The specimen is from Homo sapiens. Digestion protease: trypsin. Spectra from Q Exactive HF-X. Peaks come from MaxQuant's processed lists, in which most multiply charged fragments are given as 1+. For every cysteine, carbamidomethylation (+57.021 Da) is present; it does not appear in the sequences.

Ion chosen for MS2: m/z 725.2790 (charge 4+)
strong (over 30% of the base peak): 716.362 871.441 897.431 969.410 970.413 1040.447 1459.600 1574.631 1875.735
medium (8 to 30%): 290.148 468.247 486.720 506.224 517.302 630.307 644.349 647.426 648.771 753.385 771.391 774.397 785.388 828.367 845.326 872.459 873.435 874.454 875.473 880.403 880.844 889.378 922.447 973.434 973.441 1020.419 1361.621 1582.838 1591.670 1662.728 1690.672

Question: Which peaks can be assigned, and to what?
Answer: 290.15 (y2), 506.22 (y4), 716.36 (y6), 1020.42 (y8), 648.77 (y10++), 1459.60 (y11), 1574.63 (y12), 845.33 (y13++), 880.84 (y14++), 1875.74 (y15), 630.31 (b6), 785.39 (y7-H3PO4), 922.45 (y8-H3PO4), 1361.62 (y11-H3PO4), 1591.67 (y13-H3PO4), 1662.73 (y14-H3PO4), 889.38 (y15-H3PO4++), 828.37 (b8-H3PO4), 1040.45 (b10-H3PO4)

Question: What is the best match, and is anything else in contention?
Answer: KGLNGCES[Phospho]PDADDYFEHS[Phospho]PLSEDR
Certainty: 99%

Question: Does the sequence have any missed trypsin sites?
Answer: 1 in total, after K1.

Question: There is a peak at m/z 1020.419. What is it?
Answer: The identity of the m/z 1020.419 peak is y8: the last 8 residues (HSPLSEDR), charge 1+.